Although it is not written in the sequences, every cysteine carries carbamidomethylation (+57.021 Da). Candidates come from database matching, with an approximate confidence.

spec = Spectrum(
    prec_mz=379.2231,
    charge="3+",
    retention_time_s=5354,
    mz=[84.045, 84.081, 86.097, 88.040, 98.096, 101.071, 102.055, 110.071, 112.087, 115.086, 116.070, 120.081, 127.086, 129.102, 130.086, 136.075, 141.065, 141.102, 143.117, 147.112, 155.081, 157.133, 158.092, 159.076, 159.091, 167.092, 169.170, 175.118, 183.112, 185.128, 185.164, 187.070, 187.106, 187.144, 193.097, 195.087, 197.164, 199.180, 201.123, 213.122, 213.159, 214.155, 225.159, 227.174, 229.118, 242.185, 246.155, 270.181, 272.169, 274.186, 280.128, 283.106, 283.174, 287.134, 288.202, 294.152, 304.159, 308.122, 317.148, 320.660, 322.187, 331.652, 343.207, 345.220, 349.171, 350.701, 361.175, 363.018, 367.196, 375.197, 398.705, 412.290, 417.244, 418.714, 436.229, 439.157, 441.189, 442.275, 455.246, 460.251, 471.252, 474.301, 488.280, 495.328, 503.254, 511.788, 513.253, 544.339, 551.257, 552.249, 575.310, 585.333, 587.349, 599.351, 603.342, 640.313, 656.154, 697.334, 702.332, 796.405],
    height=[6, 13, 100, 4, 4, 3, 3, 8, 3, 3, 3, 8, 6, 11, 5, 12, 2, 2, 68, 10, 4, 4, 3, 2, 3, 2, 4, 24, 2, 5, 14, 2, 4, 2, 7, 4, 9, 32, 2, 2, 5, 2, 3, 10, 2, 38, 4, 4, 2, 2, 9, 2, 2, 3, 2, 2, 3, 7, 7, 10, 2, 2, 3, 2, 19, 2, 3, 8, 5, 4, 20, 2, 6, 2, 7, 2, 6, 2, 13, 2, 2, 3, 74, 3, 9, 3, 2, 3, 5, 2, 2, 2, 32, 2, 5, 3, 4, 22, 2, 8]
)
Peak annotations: [(175.118, "y1"), (304.159, "y2"), (375.197, "y3"), (503.254, "y4"), (640.313, "y5"), (320.660, "y5(2+)"), (697.334, "y6"), (349.171, "y6(2+)"), (796.405, "y7"), (398.705, "y7(2+)"), (455.246, "y8(2+)"), (511.788, "y9(2+)"), (227.174, "b2"), (158.092, "y1-NH3"), (287.134, "y2-NH3"), (199.180, "a2"), (270.181, "internal IVG"), (84.045, "immonium E-H2O"), (86.097, "immonium L/I"), (101.071, "immonium Q"), (102.055, "immonium E"), (110.071, "immonium H"), (112.087, "immonium R-NH3")]
Top candidate: LLIVGHQAER, very high
Modifications: none
Error: -3.1 ppm
Intensity explained: 38%
Backbone bonds with an ion: 9 of 9
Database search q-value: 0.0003
Observed mass: 1134.647 Da
Residues the ladder does not order: none

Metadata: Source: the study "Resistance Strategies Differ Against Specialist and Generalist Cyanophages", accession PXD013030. Recorded for this sample: organism: Synechococcus; treatment: cyanophage infection. Proteins were digested with trypsin. Data were collected with HCD fragmentation on Q Exactive.